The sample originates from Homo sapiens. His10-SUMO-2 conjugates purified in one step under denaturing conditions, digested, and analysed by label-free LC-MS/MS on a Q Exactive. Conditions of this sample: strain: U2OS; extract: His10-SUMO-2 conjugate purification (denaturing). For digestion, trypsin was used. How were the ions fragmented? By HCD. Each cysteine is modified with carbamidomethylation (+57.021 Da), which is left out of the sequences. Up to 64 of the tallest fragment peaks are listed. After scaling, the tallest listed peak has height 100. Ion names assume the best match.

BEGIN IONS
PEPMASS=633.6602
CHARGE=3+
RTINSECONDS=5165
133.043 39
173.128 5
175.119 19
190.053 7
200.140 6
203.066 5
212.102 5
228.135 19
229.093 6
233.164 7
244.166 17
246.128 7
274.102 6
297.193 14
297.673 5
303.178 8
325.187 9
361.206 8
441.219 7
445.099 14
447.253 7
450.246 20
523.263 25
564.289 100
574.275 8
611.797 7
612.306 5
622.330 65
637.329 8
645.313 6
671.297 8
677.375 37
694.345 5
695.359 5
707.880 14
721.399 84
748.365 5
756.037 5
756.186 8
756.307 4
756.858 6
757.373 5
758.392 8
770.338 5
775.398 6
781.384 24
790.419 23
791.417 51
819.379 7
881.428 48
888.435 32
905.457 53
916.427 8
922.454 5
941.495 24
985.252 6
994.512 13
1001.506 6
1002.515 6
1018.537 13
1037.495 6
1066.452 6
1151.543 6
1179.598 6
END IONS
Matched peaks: y1 +R 175.12, y2 +Q 303.18, y3 +F 450.25, y4 +N 564.29, y5 +I 677.38, y6 +N 791.42, y7 +N 905.46, y8 +I 1018.54, b4 523.26, b5 +V 622.33, b6 +V 721.40, b6 2+ 361.21, b7 +C 881.43, b7 2+ 441.22, b8 +I 994.51, b10 2+ +NN 611.80, y7-NH3 888.44, y8-NH3 1001.51, internal QV-CO 200.14, internal QV 228.14, internal NN 229.09, C(cam) immonium 133.04, y8-NH3 isotope 1002.52
Proposed sequence: (carb)-LTHQVVCINNINFQR
Probability: 0.99
Mods: carbamylation on the N-terminus
Precursor mass error: +0.4 ppm
Matched intensity: 66%
Cleavages seen: 11 of 14
Taxon: Homo sapiens
Observed mass: 1897.959 Da